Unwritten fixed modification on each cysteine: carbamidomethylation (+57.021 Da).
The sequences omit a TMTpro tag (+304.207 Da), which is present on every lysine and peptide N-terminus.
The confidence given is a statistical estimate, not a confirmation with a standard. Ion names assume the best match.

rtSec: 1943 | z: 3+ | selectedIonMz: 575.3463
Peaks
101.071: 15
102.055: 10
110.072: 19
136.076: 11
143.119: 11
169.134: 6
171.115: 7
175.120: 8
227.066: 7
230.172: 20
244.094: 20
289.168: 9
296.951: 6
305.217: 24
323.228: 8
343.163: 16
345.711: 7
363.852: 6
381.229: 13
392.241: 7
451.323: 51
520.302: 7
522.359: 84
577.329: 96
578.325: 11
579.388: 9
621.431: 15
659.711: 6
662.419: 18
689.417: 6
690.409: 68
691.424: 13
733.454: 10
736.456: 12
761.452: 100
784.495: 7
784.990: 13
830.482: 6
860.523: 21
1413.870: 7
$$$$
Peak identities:
* 451.323 = y1 +K
* 522.359 = y2 +A
* 621.431 = y3 +V
* 736.456 = y4 +D
* 392.241 = b1 +S
* 520.302 = b2 +Q
* 577.329 = b3 +G
* 690.409 = b4 +L
* 761.452 = b5 +A
* 860.523 = b6 +V
* 662.419 = a4
* 733.454 = a5
* 143.119 = internal-GL-CO
* 171.115 = internal-GL
* 244.094 = internal-QD
* 343.163 = internal-VQD
* 101.071 = immonium Q
* 305.217 = whole tag
Top hit: SQGLAVQDVAK - 99%
Modified residues: only the fixed ones
Elemental formula: C63[13C]14H132N16[15N]4O23
Theoretical neutral mass: 1723.0125 Da
Mass error: +2.6 ppm
Share of listed intensity explained: 73%
From protein: Uncharacterized aarF domain-containing protein kinase 5 (Adck5, Q80V03)
Position in protein: 331-341
Protein's organism: Mus musculus
Observed mass: 1723.017 Da

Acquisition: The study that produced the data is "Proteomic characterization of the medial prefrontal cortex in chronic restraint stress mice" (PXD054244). Sample species: Mus musculus. Experimental condition: material: medial prefrontal cortex. Enzyme: trypsin. Mass spectrometer used: Orbitrap Fusion Lumos.